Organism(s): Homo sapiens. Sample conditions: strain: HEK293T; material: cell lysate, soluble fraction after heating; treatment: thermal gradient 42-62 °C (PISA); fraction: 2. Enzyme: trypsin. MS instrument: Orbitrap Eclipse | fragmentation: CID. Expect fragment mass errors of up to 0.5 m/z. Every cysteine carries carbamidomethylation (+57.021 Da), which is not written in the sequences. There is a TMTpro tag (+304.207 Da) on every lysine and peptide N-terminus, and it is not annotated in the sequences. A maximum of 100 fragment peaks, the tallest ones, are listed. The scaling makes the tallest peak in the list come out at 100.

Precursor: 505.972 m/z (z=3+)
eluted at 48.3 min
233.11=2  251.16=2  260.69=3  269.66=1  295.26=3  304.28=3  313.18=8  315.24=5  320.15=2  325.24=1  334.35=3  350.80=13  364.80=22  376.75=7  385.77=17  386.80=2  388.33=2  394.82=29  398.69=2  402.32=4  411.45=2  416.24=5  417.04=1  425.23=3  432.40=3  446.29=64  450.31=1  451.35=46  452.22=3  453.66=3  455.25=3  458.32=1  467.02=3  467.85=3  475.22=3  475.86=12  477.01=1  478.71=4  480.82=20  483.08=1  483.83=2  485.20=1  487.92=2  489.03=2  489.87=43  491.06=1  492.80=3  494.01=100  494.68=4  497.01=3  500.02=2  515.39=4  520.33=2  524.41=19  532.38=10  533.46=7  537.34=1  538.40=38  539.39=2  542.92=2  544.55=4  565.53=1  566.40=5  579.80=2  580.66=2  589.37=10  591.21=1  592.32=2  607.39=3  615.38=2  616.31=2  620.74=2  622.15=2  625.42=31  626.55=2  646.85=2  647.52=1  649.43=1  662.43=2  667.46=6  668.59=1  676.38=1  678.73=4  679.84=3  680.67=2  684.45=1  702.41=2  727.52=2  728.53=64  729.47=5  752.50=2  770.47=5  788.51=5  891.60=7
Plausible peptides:
  GIGPVYSSK | near certain
PTMs: only the fixed ones | Calculated mass: 1514.8954 Da | Explained intensity: 59% | Bonds covered: 6 of 8 | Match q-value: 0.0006 | Protein: Adenylosuccinate synthetase isozyme 2 (ADSS2, P30520) | Taxon: Homo sapiens | Measured neutral mass: 1514.894 Da
Fragment annotation:
315.24	b4++
334.35	a1
364.80	b5++
385.77	y4-H2O++
394.82	y4++
446.29	b6++
451.35	y1
452.22	y1 M+1
480.82	b7-H2O++
489.87	b7++
492.80	y6++
524.41	b8-H2O++
532.38	b3
538.40	y2
539.39	y2 M+1
607.39	y3-H2O
625.42	y3
626.55	y3 M+1
728.53	b5
729.47	b5 M+1
788.51	y4
891.60	b6